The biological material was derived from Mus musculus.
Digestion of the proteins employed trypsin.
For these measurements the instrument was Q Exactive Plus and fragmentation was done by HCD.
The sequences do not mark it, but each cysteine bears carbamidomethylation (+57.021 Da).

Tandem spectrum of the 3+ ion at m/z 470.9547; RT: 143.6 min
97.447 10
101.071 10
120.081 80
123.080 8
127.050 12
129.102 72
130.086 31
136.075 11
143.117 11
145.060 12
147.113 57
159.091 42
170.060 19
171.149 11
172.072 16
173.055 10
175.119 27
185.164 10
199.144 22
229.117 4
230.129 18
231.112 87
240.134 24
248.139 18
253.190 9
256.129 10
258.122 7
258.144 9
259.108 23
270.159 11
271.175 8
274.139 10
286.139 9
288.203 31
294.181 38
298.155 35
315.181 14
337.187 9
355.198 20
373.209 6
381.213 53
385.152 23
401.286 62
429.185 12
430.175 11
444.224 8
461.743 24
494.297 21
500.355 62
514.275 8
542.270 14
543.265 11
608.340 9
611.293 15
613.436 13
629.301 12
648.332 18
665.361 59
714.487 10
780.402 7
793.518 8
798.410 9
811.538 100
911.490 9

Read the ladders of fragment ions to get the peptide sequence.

Precursor at m/z 470.9547 and 3+, hence neutral mass 1409.842 Da.

y series, read from the C-terminus, beginning at water plus a proton (19.018):
y1 175.119: +156.101 = R
y2 288.203: +113.084 = L/I
y3 401.286: +113.083 = L/I
y4 500.355: +99.069 = V
y5 613.436: +113.081 = L/I
y6 714.487: +101.051 = T
y7 811.538: +97.051 = P
Delta (MH+ - last y): 599.31 = an open gap

b ions: N-terminus first, starting mass one proton (1.007):
b2 173.055: +172.048 = a gap consistent with D + G
b3 286.139: +113.084 = L/I
b(n) 798.410: +512.271 = an open gap
b(n) 911.490: +113.080 = L/I

From b 286.139, y 811.538 and the neutral mass: 314.18 = a gap consistent with K + W

Putting the steps together: <gap 172.048>L<gap 314.18>PTLVLLR. This is not a full sequence. Each L may be isoleucine.

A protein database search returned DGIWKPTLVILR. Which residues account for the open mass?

The gap of 172.048 is DG, calculated 172.048.
The gap of 314.18 is WK, calculated 314.174.
Calculated mass 1409.839 Da; observed 1409.842 Da.

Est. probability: 99%
Peak assignments:
- 175.119: y(1)
- 288.203: y(2)
- 401.286: y(3)
- 500.355: y(4)
- 613.436: y(5)
- 714.487: y(6)
- 811.538: y(7)
- 173.055: b(2)
- 286.139: b(3)
- 798.410: b(7)
- 911.490: b(8)
- 271.175: y(2)-NH3
- 780.402: b(7)-H2O
- 145.060: a(2)
- 258.144: a(3)
- 159.091: Imm-W